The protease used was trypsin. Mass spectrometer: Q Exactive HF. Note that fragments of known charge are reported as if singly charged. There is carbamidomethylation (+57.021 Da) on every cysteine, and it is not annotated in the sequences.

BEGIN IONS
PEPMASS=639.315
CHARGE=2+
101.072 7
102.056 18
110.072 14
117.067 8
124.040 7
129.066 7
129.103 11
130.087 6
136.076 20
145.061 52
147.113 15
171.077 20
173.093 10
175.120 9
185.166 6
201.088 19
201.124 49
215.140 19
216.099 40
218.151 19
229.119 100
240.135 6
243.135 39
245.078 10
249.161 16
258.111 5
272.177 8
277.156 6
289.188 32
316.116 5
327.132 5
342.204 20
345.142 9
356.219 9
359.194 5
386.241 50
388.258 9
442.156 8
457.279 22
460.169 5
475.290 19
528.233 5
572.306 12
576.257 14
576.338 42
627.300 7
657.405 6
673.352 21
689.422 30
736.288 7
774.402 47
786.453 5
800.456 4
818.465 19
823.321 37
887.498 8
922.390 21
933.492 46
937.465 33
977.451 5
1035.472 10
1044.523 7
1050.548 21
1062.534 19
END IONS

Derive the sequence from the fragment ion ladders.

Precursor: m/z 639.315; charge: 2+; neutral mass: 1276.615 Da.

y ladder, starting at 19.018 for water plus a proton, read from the C-terminus:
y1 147.113: +128.095 = K
y2 218.151: +71.038 = A
y3 289.188: +71.037 = A
y4 388.258: +99.070 = V
y5 475.290: +87.032 = S
y6 576.338: +101.048 = T
y7 689.422: +113.084 = L/I
y8 818.465: +129.043 = E
y9 933.492: +115.027 = D
y10 1062.534: +129.042 = E
What is left from the last y ion to MH+: 215.09 = perhaps N + T, or Q + S (order unknown)

b series from the N-terminal end, starting value H+ (1.007):
b2 145.061: +144.054 = perhaps G + S (order unknown)
b3 216.099: +71.038 = A
b4 345.142: +129.043 = E
b5 460.169: +115.027 = D

The steps fix (144.054 Da)AEDELTSVAAK, where a mass stands for residues that they leave open. L stands for leucine or isoleucine, which have the same mass.

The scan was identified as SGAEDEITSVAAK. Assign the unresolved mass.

SG accounts for the 144.054 gap (calc. 144.053).
The whole peptide comes to 1276.615 Da, against 1276.615 measured.

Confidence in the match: near certain, 99%
Interpreted peaks:
  147.113 y1
  218.151 y2
  289.188 y3
  388.258 y4
  475.290 y5
  576.338 y6
  689.422 y7
  818.465 y8
  933.492 y9
  1062.534 y10
  145.061 b2
  216.099 b3
  345.142 b4
  460.169 b5
  129.103 y1-H2O
  130.087 y1-NH3
  201.124 y2-NH3
  457.279 y5-H2O
  800.456 y8-H2O
  1044.523 y10-H2O
  327.132 b4-H2O
  442.156 b5-H2O
  117.067 a2
  258.111 internal GAE
  316.116 internal AED
  359.194 internal TSVA
  102.056 imm(E)